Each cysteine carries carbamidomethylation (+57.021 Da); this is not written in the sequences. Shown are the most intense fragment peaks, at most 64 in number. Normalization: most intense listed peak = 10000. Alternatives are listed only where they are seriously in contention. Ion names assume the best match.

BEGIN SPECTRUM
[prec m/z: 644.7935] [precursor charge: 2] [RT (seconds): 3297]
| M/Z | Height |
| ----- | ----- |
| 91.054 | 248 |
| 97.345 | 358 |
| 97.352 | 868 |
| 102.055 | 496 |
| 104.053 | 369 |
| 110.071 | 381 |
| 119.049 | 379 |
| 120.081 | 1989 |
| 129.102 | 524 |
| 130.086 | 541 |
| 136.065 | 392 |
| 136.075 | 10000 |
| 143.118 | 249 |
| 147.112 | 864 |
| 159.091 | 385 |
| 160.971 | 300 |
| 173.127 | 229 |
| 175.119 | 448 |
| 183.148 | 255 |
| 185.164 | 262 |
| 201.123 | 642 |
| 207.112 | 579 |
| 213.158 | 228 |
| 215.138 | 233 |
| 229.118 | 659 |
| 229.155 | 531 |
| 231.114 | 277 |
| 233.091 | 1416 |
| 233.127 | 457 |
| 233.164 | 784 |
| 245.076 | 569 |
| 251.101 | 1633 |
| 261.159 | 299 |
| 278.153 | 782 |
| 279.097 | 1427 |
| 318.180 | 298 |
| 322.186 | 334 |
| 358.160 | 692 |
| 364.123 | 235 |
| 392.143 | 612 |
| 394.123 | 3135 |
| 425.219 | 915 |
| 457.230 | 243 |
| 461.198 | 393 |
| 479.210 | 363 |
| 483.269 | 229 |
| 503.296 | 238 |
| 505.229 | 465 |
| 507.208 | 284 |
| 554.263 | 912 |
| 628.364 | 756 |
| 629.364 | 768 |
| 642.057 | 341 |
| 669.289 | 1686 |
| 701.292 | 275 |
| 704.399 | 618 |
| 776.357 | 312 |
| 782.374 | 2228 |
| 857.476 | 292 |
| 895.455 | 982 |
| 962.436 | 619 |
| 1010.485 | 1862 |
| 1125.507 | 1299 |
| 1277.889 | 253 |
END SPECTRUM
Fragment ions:
* 102.06 = imm. E
* 104.05 = imm. M
* 120.08 = imm. F
* 129.10 = y1-H2O
* 130.09 = y1-NH3
* 136.08 = imm. Y
* 147.11 = y1
* 201.12 = int(DL-CO)
* 229.12 = int(DL)
* 245.08 = int(DE)
* 251.10 = a2
* 278.15 = y2
* 279.10 = b2
* 358.16 = int(IDE)
* 392.14 = int(DEF)
* 394.12 = b3
* 425.22 = y3
* 457.23 = int(DDLI)
* 479.21 = a4
* 505.23 = int(IDEF)
* 507.21 = b4
* 554.26 = y4
* 669.29 = y5
* 782.37 = y6
* 895.46 = y7
* 1010.49 = y8
* 1125.51 = y9
Top hit: YDDLIDEFMK
Match confidence: 99%
Modifications: none
Chemical formula: C58H85N11O20S
Theoretical neutral mass: 1287.5693 Da
Bonds covered: 9 of 9
Source protein: Malic enzyme (ME2, A0A8C0SEL5)
Protein positions: 231-240
Protein's organism: Canis lupus
Neutral mass: 1287.572 Da

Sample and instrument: The sample originates from Canis lupus lupus. The sample: material: periodontal ligament stem cells. Digestion enzyme: trypsin. Analysis was carried out on Q Exactive.